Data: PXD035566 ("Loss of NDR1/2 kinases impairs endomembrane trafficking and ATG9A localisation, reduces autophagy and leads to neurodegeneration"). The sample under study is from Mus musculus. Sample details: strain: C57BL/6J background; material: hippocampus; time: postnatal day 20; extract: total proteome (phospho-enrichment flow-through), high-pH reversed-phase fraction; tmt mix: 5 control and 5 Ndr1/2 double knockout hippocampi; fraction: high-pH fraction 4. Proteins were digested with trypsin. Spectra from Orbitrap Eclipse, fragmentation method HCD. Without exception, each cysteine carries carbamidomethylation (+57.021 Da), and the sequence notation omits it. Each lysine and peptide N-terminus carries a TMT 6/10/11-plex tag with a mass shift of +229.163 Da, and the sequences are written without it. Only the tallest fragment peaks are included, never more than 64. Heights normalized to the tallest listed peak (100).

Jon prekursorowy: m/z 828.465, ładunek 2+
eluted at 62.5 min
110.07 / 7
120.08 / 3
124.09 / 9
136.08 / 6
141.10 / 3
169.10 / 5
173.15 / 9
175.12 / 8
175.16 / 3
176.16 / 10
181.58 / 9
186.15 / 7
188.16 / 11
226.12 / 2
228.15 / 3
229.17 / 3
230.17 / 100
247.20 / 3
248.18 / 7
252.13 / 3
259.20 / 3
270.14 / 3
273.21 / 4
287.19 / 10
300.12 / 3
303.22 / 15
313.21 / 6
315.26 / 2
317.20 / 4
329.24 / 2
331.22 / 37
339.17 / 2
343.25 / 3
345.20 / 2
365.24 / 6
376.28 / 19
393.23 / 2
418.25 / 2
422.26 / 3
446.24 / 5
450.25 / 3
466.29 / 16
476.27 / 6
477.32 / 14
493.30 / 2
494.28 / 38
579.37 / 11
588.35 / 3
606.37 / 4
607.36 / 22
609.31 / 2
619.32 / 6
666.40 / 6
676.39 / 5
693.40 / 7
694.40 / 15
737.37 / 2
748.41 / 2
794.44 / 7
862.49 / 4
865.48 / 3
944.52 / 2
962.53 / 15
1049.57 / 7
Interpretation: TYLSPATSETK
Confidence: 0.99
Modifications: only the fixed ones; Elemental formula: C68[13C]8H124N14[15N]2O24; Monoisotopic mass: 1654.9183 Da; Share of listed intensity explained: 68%; Bonds covered: 10 of 10; From protein: VWFA and cache domain-containing protein 1 (Cachd1, Q6PDJ1); Species: Mus musculus; Residues whose order the peaks leave open: none
What each peak is: 136.08 (immonium Y); 141.10 (internal-PA-CO); 169.10 (internal-PA); 230.17 (whole tag); 252.13 (internal-PAT-H2O); 270.14 (internal-PAT); 303.22 (a1); 331.22 (b1); 376.28 (y1); 466.29 (a2); 476.27 (b2-H2O); 477.32 (y2); 494.28 (b2); 579.37 (a3); 588.35 (y3-H2O); 606.37 (y3); 607.36 (b3); 666.40 (a4); 676.39 (b4-H2O); 693.40 (y4); 694.40 (b4); 794.44 (y5); 862.49 (b6); 865.48 (y6); 944.52 (y7-H2O); 962.53 (y7); 1049.57 (y8)